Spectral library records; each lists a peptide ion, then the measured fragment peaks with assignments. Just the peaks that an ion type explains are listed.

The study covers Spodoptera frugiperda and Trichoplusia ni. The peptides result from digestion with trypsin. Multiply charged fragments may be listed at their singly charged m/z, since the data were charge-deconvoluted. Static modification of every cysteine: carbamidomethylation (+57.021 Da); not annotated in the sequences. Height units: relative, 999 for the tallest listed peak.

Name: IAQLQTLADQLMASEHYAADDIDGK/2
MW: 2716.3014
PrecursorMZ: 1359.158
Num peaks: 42
110.072 50 imm. H
129.102 127 y1-18
147.113 62 y1
157.134 81 a2
185.128 183 b2
197.128 80 internal-TL-18
200.103 222 internal-AQ
204.134 292 y2
212.103 53 internal-QT-18
214.155 83 internal-QL-28
215.139 56 internal-TL
230.113 53 internal-QT
242.150 230 internal-QL
313.187 999 b3
319.161 235 y3
325.187 108 internal-LQT-18
343.197 109 internal-LQT
370.208 121 internal-QLQ
398.277 65 a4
414.234 63 y4-18
426.272 217 b4
432.246 151 y4
441.248 79 internal-AQLQ
547.273 167 y5
554.330 59 b5
637.366 97 b6-18
638.356 87 b6-17
655.377 87 b6
662.298 130 y6
733.332 187 y7
750.452 70 b7-18
804.371 275 y8
967.437 217 y9
1104.496 235 y10
1320.570 221 y12
1391.608 184 y13
1522.651 174 y14
1635.730 127 y15
1746.757 173 y16-17
1878.814 133 y17
2062.949 90 y19
2164.006 86 y20
Certainty: 99%